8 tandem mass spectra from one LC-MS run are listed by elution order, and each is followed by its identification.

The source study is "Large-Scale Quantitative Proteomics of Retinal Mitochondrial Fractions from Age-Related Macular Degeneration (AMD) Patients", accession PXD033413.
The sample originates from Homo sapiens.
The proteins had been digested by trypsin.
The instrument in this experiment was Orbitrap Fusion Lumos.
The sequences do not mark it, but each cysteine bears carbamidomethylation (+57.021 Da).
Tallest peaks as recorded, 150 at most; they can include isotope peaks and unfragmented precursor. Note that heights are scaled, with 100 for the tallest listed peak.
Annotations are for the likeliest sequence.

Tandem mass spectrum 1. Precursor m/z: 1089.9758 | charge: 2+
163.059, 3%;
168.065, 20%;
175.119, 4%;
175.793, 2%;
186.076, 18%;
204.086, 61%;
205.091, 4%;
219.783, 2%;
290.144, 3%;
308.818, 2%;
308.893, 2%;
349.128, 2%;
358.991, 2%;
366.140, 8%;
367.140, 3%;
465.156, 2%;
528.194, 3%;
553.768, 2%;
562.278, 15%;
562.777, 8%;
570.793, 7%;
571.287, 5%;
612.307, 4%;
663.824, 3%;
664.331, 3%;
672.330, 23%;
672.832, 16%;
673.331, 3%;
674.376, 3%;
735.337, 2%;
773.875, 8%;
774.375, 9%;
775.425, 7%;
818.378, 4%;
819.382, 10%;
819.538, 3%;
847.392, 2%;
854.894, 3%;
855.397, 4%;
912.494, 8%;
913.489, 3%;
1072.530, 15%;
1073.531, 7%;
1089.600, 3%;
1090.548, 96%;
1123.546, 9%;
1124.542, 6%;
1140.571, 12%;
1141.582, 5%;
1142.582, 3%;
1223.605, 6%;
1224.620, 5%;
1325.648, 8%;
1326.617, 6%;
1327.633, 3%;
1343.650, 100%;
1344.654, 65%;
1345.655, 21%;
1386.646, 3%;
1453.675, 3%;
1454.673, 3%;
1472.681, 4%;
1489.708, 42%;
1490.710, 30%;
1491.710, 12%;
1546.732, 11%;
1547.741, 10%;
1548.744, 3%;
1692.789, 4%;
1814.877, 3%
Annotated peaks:
168.065  oxonium HexNAc-2H2O
175.119  y1
186.076  oxonium HexNAc-H2O
204.086  oxonium HexNAc
205.091  oxonium HexNAc+i
290.144  y2
349.128  b3-NH3
366.140  oxonium HexHexNAc
367.140  oxonium HexHexNAc+i
528.194  oxonium Hex2HexNAc
570.793  Y0^2
672.330  Y1^2
672.832  Y1^2+i
673.331  Y1^2+2i
674.376  y6
773.875  Y2^2
774.375  Y2^2+i
775.425  y7
854.894  Y3^2
855.397  Y3^2+i
912.494  y8
913.489  y8+i
1140.571  Y0
1141.582  Y0+i
1142.582  Y0+2i
1343.650  Y1
1344.654  Y1+i
1345.655  Y1+2i
1489.708  Y1+Fuc
1490.710  Y1+Fuc+i
1491.710  Y1+Fuc+2i
1546.732  Y2
1547.741  Y2+i
1548.744  Y2+2i
1692.789  Y2+Fuc
Putative IDs:
1) NN[+1038.3751]HTASILDR (confidence 90%)

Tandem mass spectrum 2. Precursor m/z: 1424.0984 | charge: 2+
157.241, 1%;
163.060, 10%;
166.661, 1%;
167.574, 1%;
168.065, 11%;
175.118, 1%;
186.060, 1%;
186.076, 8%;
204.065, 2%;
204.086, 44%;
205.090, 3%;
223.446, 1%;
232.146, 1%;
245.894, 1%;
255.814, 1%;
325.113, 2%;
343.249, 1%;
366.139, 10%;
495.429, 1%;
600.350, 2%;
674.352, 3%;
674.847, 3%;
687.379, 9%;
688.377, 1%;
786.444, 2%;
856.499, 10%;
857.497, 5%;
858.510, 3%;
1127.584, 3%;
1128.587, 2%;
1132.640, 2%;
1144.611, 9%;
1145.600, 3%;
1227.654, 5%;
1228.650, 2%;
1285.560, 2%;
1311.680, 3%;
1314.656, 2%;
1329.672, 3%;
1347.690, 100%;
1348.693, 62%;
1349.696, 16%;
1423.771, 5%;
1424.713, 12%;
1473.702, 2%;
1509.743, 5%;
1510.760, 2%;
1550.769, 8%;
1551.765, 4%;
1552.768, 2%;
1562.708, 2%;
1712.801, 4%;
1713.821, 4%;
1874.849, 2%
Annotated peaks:
168.065  oxonium HexNAc-2H2O
175.118  y1
186.076  oxonium HexNAc-H2O
204.086  oxonium HexNAc
205.090  oxonium HexNAc+i
366.139  oxonium HexHexNAc
600.350  y6
687.379  y7
688.377  y7+i
786.444  y8
1509.743  Y1+Fuc
1712.801  Y2+Fuc
Putative IDs:
1) IM[+15.9949]N[+1686.5864]VSGGPITR (confidence 90%)

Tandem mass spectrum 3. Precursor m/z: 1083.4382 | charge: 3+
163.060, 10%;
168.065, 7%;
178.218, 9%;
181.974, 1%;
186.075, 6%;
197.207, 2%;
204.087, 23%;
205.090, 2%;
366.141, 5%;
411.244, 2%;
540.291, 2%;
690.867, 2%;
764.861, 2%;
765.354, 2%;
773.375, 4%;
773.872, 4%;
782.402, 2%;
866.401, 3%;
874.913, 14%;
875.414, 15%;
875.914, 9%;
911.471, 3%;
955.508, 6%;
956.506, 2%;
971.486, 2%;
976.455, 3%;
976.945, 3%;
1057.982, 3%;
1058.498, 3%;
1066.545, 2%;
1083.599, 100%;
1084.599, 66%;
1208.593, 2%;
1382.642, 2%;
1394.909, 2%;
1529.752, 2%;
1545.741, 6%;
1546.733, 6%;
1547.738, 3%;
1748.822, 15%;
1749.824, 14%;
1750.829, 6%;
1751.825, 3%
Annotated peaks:
168.065  oxonium HexNAc-2H2O
186.075  oxonium HexNAc-H2O
204.087  oxonium HexNAc
205.090  oxonium HexNAc+i
366.141  oxonium HexHexNAc
411.244  y3
540.291  y4
773.375  Y0^2
773.872  Y0^2+i
782.402  y6
874.913  Y1^2
875.414  Y1^2+i
875.914  Y1^2+2i
911.471  y7
976.455  Y2^2
1545.741  Y0
1546.733  Y0+i
1547.738  Y0+2i
1748.822  Y1
1749.824  Y1+i
1750.829  Y1+2i
1751.825  Y1+3i
Putative IDs:
1) NAN[+1702.5813]STFEELEHVR (confidence 90%)

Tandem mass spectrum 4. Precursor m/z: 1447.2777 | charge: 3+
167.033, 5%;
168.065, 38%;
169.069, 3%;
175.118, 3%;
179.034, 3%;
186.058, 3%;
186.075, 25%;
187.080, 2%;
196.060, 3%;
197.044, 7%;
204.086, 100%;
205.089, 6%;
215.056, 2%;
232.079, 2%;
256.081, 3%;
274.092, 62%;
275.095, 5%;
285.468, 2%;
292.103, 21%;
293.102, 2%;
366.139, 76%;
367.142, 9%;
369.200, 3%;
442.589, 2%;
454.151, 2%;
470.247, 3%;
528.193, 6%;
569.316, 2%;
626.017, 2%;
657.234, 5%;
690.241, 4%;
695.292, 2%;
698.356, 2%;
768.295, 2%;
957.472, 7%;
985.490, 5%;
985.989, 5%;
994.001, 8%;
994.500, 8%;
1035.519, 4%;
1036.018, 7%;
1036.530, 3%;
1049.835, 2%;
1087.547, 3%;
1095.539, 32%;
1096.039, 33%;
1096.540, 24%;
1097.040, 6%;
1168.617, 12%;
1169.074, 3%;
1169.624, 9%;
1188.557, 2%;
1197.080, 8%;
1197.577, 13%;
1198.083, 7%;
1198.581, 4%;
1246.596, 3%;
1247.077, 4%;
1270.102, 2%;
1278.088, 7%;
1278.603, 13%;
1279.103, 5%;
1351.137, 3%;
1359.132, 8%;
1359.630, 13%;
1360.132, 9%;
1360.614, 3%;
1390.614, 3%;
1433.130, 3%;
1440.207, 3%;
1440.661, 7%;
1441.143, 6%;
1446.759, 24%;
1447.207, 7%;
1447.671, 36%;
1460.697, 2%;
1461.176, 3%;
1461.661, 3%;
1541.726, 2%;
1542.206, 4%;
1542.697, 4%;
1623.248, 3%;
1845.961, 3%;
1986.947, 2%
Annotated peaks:
168.065  oxonium HexNAc-2H2O
169.069  oxonium HexNAc-2H2O+i
175.118  y1
186.075  oxonium HexNAc-H2O
187.080  oxonium HexNAc-H2O+i
204.086  oxonium HexNAc
205.089  oxonium HexNAc+i
366.139  oxonium HexHexNAc
367.142  oxonium HexHexNAc+i
369.200  y3
470.247  y4
528.193  oxonium Hex2HexNAc
569.316  y5
698.356  y6
957.472  y9
994.001  Y0^2
994.500  Y0^2+i
1095.539  Y1^2
1096.039  Y1^2+i
1096.540  Y1^2+2i
1097.040  Y1^2+3i
1197.080  Y2^2
1197.577  Y2^2+i
1198.083  Y2^2+2i
1198.581  Y2^2+3i
1278.088  Y3^2
1359.132  Y4^2
1359.630  Y4^2+i
1360.132  Y4^2+2i
Putative IDs:
1) ILLTCSLNDSATEVTGHR, glycosylated (about 2353 Da of glycan, composition uncertain) (confidence 90%)

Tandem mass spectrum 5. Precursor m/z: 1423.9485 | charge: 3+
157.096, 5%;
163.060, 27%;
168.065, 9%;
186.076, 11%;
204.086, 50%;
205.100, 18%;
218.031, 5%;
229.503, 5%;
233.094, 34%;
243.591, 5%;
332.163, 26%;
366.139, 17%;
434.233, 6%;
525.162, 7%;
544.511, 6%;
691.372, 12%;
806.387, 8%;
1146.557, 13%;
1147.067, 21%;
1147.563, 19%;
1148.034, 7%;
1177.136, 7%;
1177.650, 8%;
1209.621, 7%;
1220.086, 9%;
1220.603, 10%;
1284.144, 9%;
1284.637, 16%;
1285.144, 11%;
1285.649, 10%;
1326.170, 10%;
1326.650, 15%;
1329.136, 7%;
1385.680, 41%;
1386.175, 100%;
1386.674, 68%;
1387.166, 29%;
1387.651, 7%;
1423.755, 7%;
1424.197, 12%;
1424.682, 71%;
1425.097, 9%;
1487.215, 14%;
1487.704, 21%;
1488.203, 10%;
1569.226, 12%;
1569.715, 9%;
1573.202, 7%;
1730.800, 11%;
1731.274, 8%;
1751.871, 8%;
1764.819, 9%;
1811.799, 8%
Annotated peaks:
168.065  oxonium HexNAc-2H2O
186.076  oxonium HexNAc-H2O
204.086  oxonium HexNAc
205.100  a2
233.094  b2
332.163  b3
366.139  oxonium HexHexNAc
434.233  y4
691.372  y6
806.387  b7
1284.144  Y0^2
1284.637  Y0^2+i
1285.144  Y0^2+2i
1285.649  Y0^2+3i
1385.680  Y1^2
1386.175  Y1^2+i
1386.674  Y1^2+2i
1387.166  Y1^2+3i
1487.215  Y2^2
1487.704  Y2^2+i
1488.203  Y2^2+2i
Putative IDs:
1) TMVFPVMYLN[+1702.5813]ESVHIDKETASR (confidence 90%)

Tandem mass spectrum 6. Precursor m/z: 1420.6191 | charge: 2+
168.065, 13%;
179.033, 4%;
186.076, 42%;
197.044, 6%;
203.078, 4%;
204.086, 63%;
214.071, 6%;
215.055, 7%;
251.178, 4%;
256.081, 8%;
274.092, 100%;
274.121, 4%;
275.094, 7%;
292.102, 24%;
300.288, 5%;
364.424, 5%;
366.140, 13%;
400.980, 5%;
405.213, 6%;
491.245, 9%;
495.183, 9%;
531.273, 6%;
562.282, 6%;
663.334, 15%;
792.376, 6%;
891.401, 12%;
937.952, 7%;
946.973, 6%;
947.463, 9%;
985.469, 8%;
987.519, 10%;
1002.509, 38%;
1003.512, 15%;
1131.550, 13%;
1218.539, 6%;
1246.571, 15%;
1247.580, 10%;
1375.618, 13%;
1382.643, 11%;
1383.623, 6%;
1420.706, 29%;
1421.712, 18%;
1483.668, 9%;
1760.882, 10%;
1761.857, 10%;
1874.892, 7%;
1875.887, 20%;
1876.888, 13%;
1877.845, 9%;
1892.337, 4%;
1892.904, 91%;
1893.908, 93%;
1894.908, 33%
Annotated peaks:
168.065  oxonium HexNAc-2H2O
186.076  oxonium HexNAc-H2O
204.086  oxonium HexNAc
274.092  oxonium NeuAc-H2O
275.094  oxonium NeuAc-H2O+i
292.102  oxonium NeuAc
366.140  oxonium HexHexNAc
405.213  b4
491.245  y4
562.282  y5
663.334  y6
792.376  y7
891.401  b8
1002.509  y9
1003.512  y9+i
1131.550  y10
1246.571  y11
1247.580  y11+i
1375.618  y12
1892.904  Y0
1893.908  Y0+i
1894.908  Y0+2i
Putative IDs:
1) LSFGLEDEPLETATKEN, carrying O-linked sugar of composition HexNAc1Hex1NeuAc2 (+947.323 Da) at an undetermined site (confidence 90%)

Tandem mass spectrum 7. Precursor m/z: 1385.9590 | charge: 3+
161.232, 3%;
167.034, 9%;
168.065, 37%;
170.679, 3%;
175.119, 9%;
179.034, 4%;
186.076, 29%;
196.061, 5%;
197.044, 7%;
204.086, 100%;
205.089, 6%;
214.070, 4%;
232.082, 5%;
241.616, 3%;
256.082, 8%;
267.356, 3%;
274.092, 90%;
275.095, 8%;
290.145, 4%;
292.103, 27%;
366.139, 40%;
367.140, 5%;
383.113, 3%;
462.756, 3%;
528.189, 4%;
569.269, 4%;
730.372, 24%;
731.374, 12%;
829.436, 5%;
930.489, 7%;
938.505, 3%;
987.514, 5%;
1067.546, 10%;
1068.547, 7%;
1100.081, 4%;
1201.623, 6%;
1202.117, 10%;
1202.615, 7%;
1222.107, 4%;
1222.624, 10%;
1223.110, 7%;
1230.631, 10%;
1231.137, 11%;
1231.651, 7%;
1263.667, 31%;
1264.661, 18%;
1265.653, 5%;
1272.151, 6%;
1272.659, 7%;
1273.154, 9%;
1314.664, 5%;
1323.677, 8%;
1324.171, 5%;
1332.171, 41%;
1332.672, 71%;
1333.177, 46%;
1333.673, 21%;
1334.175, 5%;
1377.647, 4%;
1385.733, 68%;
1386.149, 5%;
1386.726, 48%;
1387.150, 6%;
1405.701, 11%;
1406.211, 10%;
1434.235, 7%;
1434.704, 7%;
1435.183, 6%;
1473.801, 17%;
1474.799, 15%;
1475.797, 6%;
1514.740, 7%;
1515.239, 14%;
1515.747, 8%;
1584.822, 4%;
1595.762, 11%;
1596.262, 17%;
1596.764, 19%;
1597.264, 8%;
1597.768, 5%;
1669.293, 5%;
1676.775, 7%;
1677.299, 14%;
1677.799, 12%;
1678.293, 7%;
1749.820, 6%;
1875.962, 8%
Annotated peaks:
168.065  oxonium HexNAc-2H2O
175.119  y1
186.076  oxonium HexNAc-H2O
204.086  oxonium HexNAc
205.089  oxonium HexNAc+i
290.145  y2
366.139  oxonium HexHexNAc
367.140  oxonium HexHexNAc+i
528.189  oxonium Hex2HexNAc
569.269  b5-NH3
730.372  y6
731.374  y6+i
829.436  y7
930.489  y8
1067.546  y9
1068.547  y9+i
1100.081  y19^2
1230.631  Y0^2
1231.137  Y0^2+i
1263.667  y11
1264.661  y11+i
1332.171  Y1^2
1332.672  Y1^2+i
1333.177  Y1^2+2i
1333.673  Y1^2+3i
1473.801  y13
1474.799  y13+i
1475.797  y13+2i
1514.740  Y3^2
1515.239  Y3^2+i
1515.747  Y3^2+2i
1584.822  y14-NH3
1595.762  Y4^2
1596.262  Y4^2+i
1596.764  Y4^2+2i
1597.264  Y4^2+3i
1676.775  Y5^2
Putative IDs:
1) FNPNISWQPIPVHTVPITEDR with an N-glycan of about 1696 Da, composition not settled (confidence 90%)

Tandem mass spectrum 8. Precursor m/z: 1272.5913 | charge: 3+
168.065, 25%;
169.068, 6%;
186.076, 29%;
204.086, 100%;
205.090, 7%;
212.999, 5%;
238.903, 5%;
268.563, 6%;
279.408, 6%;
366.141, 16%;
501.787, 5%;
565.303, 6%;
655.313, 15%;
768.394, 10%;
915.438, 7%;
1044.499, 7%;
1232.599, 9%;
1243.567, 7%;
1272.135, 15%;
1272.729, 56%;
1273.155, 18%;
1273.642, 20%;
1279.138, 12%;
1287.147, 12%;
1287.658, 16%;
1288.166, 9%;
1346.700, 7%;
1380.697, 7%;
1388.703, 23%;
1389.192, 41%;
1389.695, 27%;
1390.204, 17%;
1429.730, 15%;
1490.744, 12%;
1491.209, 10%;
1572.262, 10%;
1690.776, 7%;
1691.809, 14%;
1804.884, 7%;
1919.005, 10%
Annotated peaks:
168.065  oxonium HexNAc-2H2O
169.068  oxonium HexNAc-2H2O+i
186.076  oxonium HexNAc-H2O
204.086  oxonium HexNAc
205.090  oxonium HexNAc+i
366.141  oxonium HexHexNAc
655.313  y5
768.394  y6
1044.499  y8
1232.599  y10
1287.147  Y0^2
1287.658  Y0^2+i
1288.166  Y0^2+2i
1388.703  Y1^2
1690.776  y14
1919.005  b17
Putative IDs:
1) VTQNLTLIEESLTSEFIHDIDR, glycosylated (about 1241 Da of glycan, composition uncertain), taking the precursor as the M+1 isotope peak (confidence 90%)